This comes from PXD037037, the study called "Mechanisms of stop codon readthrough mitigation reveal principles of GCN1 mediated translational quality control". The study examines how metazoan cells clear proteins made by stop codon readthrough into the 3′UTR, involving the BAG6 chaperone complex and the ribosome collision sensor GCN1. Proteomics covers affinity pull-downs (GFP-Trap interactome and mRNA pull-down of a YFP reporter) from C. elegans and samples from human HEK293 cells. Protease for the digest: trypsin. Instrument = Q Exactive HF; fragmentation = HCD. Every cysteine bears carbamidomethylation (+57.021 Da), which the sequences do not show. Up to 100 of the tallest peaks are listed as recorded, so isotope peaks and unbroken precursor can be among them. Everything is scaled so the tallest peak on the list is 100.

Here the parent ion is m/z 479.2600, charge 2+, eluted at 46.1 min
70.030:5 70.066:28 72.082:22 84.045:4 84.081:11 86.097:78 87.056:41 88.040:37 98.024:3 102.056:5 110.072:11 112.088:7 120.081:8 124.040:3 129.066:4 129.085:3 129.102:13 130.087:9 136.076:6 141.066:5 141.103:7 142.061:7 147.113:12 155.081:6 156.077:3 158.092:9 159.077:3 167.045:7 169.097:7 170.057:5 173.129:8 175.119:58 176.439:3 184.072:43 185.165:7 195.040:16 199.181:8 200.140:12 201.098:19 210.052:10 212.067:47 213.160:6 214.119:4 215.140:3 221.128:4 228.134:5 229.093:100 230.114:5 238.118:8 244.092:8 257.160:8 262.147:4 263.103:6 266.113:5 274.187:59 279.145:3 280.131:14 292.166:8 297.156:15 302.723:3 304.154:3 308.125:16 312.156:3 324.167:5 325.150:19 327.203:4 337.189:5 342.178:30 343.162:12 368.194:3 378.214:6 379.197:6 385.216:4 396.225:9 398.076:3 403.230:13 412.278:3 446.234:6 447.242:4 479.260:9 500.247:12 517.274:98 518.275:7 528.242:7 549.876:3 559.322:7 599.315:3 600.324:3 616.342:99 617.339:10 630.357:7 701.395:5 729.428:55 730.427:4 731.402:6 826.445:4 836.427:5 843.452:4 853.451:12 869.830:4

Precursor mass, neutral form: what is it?
Subtract 1.00728 from the m/z and multiply the result by 2: 956.505 Da.

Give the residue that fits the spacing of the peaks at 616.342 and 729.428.
With a residue mass of 113.084, leucine or isoleucine (L/I) matches the gap of 113.086.

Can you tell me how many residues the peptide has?
Residue count: 8.

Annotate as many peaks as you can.
| m/z | ion |
|---|---|
| 175.12 | y1+ |
| 274.19 | y2+ |
| 403.23 | y3+ |
| 517.27 | y4+ |
| 616.34 | y5+ |
| 729.43 | y6+ |
| 229.09 | b2+ |
| 342.18 | b3+ |
| 158.09 | y1-NH3+ |
| 257.16 | y2-NH3+ |
| 385.22 | y3-H2O+ |
| 500.25 | y4-NH3+ |
| 599.32 | y5-NH3+ |
| 826.45 | y7-NH3+ |
| 212.07 | b2-NH3+ |
| 324.17 | b3-H2O+ |
| 325.15 | b3-NH3+ |
| 87.06 | a1+ |
| 201.10 | a2+ |
| 479.26 | precursor++ |
| 185.17 | int. LV-CO |
| 200.14 | int. NL-CO |
| 213.16 | int. LV |
| 214.12 | int. VN |
| 228.13 | int. NL |
| 244.09 | int. NE |
| 327.20 | int. NLV |
| 343.16 | int. VNE |
| 72.08 | imm V |
| 84.05 | imm E-H2O |
| 86.10 | imm L/I |
| 102.06 | imm E |
| 112.09 | imm R-NH3 |
| 518.28 | y4+ M+1 |
| 730.43 | y6+ M+1 |

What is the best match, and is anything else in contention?
NNLVNEVR
How sure: 99%
Next best: none close

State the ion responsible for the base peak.
m/z 229.093, ion b2+, the first 2 residues (NN), charge 1+.

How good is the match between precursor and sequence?
The calculated m/z equals 479.2592; accordingly, the error equals +1.6 ppm.

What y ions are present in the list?
y1, y2, y3, y4, y5 and y6.